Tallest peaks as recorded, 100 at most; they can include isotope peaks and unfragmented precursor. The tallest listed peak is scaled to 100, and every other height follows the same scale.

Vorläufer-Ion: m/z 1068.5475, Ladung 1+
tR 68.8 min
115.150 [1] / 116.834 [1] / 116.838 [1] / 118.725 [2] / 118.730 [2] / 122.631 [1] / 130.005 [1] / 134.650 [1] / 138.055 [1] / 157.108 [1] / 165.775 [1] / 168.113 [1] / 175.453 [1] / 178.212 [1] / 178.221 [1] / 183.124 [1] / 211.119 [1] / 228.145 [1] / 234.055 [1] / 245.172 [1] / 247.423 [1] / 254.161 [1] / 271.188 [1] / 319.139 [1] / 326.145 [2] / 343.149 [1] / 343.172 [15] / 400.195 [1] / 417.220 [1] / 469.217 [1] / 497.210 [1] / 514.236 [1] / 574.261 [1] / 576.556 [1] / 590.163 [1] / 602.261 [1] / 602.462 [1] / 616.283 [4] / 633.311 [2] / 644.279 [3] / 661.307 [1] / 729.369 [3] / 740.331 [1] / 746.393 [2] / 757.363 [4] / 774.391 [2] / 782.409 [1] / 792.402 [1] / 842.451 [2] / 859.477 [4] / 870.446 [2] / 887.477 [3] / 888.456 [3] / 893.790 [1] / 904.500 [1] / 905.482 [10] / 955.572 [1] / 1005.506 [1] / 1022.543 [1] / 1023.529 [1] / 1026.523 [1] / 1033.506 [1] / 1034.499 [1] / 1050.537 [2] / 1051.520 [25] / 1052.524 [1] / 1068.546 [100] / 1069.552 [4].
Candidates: {"RADGNFLLY": 0.99}
PTMs: none | Theoretical neutral mass: 1067.5400 Da | Error: +0.2 ppm | Explained intensity: 76% | Bond coverage: 7 of 8 | Taxon: Homo sapiens | Neutral mass: 1067.540 Da | Order not fixed by the main ion series: R1-A2
Assignments: [(228.145, "b(2)"), (343.172, "b(3)"), (400.195, "b(4)"), (514.236, "b(5)"), (661.307, "b(6)"), (774.391, "b(7)"), (887.477, "b(8)"), (497.210, "b(5)-NH3"), (644.279, "b(6)-NH3"), (757.363, "b(7)-NH3"), (870.446, "b(8)-NH3"), (633.311, "a(6)"), (746.393, "a(7)"), (859.477, "a(8)"), (1050.537, "precursor-H2O"), (1051.520, "precursor-NH3"), (1068.546, "precursor"), (319.139, "int GNF"), (1052.524, "precursor-NH3 iso1"), (1069.552, "precursor iso1")]

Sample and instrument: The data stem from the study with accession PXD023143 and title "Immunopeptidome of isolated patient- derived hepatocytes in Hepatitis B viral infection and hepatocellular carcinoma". Organism of origin: Homo sapiens. The sample: extract: HLA-I bound peptides (immunoprecipitation). These are peptides measured without any protease digest. The spectra come from Orbitrap Fusion Lumos, and fragmentation was by HCD.